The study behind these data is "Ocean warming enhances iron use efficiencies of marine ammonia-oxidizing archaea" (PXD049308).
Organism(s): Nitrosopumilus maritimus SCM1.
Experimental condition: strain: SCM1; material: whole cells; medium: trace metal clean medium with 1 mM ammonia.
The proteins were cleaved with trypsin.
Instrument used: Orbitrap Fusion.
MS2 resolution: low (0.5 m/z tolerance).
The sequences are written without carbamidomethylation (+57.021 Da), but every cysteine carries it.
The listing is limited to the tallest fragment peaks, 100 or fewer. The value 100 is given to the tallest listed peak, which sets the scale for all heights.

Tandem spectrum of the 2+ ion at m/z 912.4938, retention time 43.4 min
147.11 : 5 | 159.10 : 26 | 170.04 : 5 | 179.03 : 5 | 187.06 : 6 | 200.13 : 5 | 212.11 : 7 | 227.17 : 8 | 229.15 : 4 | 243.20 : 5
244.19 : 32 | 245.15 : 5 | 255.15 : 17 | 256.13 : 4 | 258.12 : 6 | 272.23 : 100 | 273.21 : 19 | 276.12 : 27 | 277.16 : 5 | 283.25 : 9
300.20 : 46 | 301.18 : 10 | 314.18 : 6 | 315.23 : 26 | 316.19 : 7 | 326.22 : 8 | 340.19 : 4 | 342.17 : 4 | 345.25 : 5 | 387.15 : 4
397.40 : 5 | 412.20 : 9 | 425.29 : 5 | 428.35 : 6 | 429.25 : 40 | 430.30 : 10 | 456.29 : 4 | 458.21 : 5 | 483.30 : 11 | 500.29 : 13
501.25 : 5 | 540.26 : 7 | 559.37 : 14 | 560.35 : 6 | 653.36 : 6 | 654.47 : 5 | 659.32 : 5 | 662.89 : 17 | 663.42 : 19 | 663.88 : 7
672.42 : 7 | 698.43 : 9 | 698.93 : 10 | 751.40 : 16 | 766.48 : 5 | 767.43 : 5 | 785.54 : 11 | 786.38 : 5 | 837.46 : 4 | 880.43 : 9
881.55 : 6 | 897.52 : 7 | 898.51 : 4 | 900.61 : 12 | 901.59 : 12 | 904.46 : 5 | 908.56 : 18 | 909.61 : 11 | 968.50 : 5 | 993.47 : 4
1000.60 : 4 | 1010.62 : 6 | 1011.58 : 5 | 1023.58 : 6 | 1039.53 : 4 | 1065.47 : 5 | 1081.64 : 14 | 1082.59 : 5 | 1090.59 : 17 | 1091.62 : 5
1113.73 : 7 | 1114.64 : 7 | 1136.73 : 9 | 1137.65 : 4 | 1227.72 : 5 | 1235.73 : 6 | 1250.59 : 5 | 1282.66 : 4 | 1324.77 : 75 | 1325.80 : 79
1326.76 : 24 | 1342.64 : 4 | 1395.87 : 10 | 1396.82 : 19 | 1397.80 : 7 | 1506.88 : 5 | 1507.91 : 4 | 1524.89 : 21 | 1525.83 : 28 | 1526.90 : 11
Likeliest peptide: WIEAPNNVDLIMIAPK
Confidence in the match: 0.99
Next best: none
Mods: none
Error: +4.3 ppm
Explained intensity: 46%
Cleavages seen: 13 of 15
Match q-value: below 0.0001
From protein: Ketol-acid reductoisomerase (NADP(+)) (ilvC, A9A2E4)
Residues: 116-131
Protein's organism: Nitrosopumilus maritimus
Peak labels: 147.11 [y1] | 227.17 [y2-NH3] | 244.19 [y2] | 272.23 [a2] | 300.20 [b2] | 315.23 [y3] | 412.20 [b3-NH3] | 428.35 [y4] | 429.25 [b3] | 430.30 [b3 13C] | 483.30 [b4-NH3] | 500.29 [b4] | 501.25 [b4 13C] | 559.37 [y5] | 560.35 [y5 13C] | 662.89 [y12++] | 672.42 [y6] | 698.43 [y13++] | 785.54 [y7] | 786.38 [y7 13C] | 900.61 [y8] | 1039.53 [b9] | 1113.73 [y10] | 1227.72 [y11] | 1324.77 [y12] | 1395.87 [y13] | 1396.82 [b12] | 1397.80 [b12 13C] | 1506.88 [y14-H2O] | 1524.89 [y14]